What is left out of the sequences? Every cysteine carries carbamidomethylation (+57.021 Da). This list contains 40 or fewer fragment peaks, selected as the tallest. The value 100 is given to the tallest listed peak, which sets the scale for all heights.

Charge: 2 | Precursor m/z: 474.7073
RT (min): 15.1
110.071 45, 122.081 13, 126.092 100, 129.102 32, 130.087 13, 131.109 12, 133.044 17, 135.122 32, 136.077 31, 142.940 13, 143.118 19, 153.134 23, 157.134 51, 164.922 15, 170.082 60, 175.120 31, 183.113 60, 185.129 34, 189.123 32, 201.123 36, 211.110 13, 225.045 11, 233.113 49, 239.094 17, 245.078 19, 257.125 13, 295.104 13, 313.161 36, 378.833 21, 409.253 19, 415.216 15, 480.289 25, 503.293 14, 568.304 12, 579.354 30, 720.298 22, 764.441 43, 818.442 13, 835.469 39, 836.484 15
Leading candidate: EVDEYCK(+6.02) - 60%
Peak assignments: C(cam) immonium 133.044; y1-H2O 135.122; Y immonium 136.077; y1 153.134; a2 201.123; b2-H2O 211.110; y2 313.161; y5 720.298

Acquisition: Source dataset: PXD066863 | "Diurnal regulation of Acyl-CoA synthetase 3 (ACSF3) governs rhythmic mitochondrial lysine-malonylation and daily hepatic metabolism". Sample origin: Mus musculus. The study asks how the mitochondrial enzyme ACSF3 drives daily rhythms of protein lysine malonylation and hepatic metabolism. Livers from control shRNA and Acsf3 knockdown mice were collected around the clock, spiked with a common heavy SILAC liver reference, and malonylated peptides were enriched and quantified. Digested with trypsin. Peptides were fragmented with HCD and the spectra were recorded on Orbitrap Exploris 480.